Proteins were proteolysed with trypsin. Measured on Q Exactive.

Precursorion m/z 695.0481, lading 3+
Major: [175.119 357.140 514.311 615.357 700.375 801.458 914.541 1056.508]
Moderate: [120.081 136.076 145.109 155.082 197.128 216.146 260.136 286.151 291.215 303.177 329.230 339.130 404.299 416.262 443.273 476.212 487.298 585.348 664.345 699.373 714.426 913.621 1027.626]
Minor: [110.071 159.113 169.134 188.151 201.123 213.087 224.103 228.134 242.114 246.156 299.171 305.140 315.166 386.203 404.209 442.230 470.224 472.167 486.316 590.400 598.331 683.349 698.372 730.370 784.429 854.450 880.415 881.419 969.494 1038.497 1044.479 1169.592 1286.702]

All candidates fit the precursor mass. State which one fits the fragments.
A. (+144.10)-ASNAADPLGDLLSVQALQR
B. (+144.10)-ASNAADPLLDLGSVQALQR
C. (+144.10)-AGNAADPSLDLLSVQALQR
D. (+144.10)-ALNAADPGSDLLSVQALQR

Candidate D: (+144.10)-ALNAADPGSDLLSVQALQR.

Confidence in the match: confident, 99%
Assignments: 145.11 (whole tag); 155.08 (int(PG)); 175.12 (y1); 188.15 (a1); 201.12 (int(LS)); 213.09 (int(DP)); 216.15 (b1); 224.10 (int(PGS-H2O)); 228.13 (int(LN)); 242.11 (int(PGS)); 286.15 (y2-NH3); 299.17 (int(LNA)); 303.18 (y2); 315.17 (int(SVQ)); 329.23 (b2); 357.14 (int(DPGS)); 386.20 (int(SVQA)); 416.26 (y3); 443.27 (b3); 470.22 (int(PGSDL)); 486.32 (a4); 487.30 (y4); 514.31 (b4); 585.35 (b5); 598.33 (y5-NH3); 615.36 (y5); 683.35 (b6-NH3); 700.38 (b6); 714.43 (y6); 784.43 (y7-NH3); 801.46 (y7); 854.45 (b8); 914.54 (y8); 1027.63 (y9); 1038.50 (b10-H2O); 1056.51 (b10); 1169.59 (b11); 1286.70 (y12)